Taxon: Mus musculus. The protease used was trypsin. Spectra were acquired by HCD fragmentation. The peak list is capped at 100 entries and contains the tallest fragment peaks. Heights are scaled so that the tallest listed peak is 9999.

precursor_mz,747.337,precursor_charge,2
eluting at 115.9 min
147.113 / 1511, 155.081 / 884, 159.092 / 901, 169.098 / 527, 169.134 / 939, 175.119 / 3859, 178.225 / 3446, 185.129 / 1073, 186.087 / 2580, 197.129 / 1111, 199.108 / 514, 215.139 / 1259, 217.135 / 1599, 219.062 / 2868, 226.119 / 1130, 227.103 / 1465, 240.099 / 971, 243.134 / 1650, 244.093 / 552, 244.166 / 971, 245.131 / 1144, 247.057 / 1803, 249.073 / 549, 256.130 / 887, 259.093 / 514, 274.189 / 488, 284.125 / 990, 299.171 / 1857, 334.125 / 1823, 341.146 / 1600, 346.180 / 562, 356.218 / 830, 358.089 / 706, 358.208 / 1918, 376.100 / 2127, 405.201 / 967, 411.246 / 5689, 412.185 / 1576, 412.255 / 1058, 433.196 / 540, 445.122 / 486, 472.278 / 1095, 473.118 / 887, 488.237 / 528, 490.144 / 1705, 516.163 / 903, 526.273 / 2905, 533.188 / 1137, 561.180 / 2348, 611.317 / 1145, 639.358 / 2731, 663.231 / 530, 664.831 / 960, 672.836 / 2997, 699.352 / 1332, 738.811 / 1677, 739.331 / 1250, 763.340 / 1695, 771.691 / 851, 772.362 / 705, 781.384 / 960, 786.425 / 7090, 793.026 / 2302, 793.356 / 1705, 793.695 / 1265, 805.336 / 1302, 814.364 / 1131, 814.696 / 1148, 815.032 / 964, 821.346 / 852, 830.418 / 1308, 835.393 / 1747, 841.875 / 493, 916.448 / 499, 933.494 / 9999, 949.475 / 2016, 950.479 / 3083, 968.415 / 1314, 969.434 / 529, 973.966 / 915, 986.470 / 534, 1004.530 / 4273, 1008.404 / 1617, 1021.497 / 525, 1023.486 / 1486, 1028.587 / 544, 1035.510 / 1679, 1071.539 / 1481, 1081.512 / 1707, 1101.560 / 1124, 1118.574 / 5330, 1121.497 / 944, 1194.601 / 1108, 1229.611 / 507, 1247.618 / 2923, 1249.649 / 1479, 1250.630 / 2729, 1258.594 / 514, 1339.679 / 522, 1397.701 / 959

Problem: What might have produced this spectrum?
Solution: C[Methylthio]PENAFFLDHVR
Assignment confidence: 0.99

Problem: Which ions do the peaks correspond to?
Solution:
m/z 933.49: y7
m/z 786.43: y6
m/z 411.25: y3
m/z 1118.57: y9
m/z 1004.53: y8
m/z 175.12: y1
m/z 672.84: y11²⁺
m/z 1247.62: y10
m/z 526.27: y4
m/z 219.06: a2
m/z 639.36: y5
m/z 186.09: int(NA)
m/z 561.18: b5
m/z 376.10: b3
m/z 247.06: b2
m/z 490.14: b4
m/z 341.15: int(PEN)
m/z 412.19: int(PENA)
m/z 227.10: int(PE)
m/z 533.19: a5
m/z 473.12: b4-NH3
m/z 358.09: b3-H2O
m/z 244.09: int(EN)
m/z 199.11: int(PE-CO)
m/z 1229.61: y10-H2O
m/z 274.19: y2

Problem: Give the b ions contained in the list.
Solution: b2, b3, b4 and b5.

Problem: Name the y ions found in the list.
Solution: y1, y2, y3, y4, y5, y6, y7, y8, y9, y10 and y11.

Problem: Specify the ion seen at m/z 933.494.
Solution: The peak at m/z 933.494 belongs to y7, i.e. the last 7 residues (FFLDHVR), charge 1+.